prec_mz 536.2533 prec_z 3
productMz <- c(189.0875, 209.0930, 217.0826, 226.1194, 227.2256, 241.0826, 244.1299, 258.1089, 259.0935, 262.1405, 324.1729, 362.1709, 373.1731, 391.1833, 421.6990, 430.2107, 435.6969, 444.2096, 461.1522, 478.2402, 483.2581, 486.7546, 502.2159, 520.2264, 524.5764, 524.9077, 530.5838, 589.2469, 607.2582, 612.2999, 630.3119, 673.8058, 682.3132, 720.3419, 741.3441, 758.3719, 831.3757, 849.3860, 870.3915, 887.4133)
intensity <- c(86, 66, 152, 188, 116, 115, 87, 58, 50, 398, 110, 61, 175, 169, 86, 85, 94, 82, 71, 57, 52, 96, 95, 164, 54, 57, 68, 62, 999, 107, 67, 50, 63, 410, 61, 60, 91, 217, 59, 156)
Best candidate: DKKEEQELSEEDK, probability 0.99
Formula: C65H107N17O30; Calculated mass: 1605.7370 Da; Error: +0.7 ppm; Backbone bonds with an ion: 8 of 12; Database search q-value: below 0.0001; Protein: 26S proteasome non-ATPase regulatory subunit 2 (psmd2, Q6PHK7); Organism: Danio rerio; Precursor neutral mass: 1605.738 Da; Residues whose order the peaks leave open: D1-K2, K3-E5, D12-K13
What each peak is: 189.0875 is int. SE-CO; 217.0826 is int. SE; 226.1194 is b2-H2O; 241.0826 is int. EE-H2O; 244.1299 is b2; 258.1089 is int. EQ; 259.0935 is int. EE; 262.1405 is y2; 373.1731 is y3-H2O; 391.1833 is y3; 435.6969 is b7-NH3^2; 444.2096 is b7^2; 461.1522 is int. SEED; 483.2581 is b4-H2O; 502.2159 is y4-H2O; 520.2264 is y4; 530.5838 is parent-NH3^3; 589.2469 is y5-H2O; 607.2582 is y5; 612.2999 is b5-H2O; 630.3119 is b5; 673.8058 is y11-NH3^2; 682.3132 is y11^2; 720.3419 is y6; 741.3441 is b6-NH3; 758.3719 is b6; 831.3757 is y7-H2O; 849.3860 is y7; 870.3915 is b7-NH3; 887.4133 is b7

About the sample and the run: In terms of species, the sample is from Danio rerio. Protease for the digest: trypsin. Fragmented using HCD.